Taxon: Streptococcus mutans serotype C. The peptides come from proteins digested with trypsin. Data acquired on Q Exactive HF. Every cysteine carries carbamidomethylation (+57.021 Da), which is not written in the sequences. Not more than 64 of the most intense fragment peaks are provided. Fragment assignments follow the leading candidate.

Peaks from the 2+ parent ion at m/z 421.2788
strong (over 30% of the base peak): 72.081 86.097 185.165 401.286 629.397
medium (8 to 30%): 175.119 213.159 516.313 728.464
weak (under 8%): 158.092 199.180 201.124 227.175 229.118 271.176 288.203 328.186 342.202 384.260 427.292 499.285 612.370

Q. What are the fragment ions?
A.
imm V 72.081
imm L/I 86.097
y1-NH3 158.092
y1 175.119
a2 185.165
internal LI-CO 199.180
internal LD-CO 201.124
b2 213.159
internal LI 227.175
internal LD 229.118
y2-NH3 271.176
y2 288.203
internal VLD 328.186
internal LDL 342.202
y3-NH3 384.260
y3 401.286
y4-NH3 499.285
y4 516.313
y5-NH3 612.370
y5 629.397
y6 728.464

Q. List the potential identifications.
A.
#1 LVLDLIR - near certain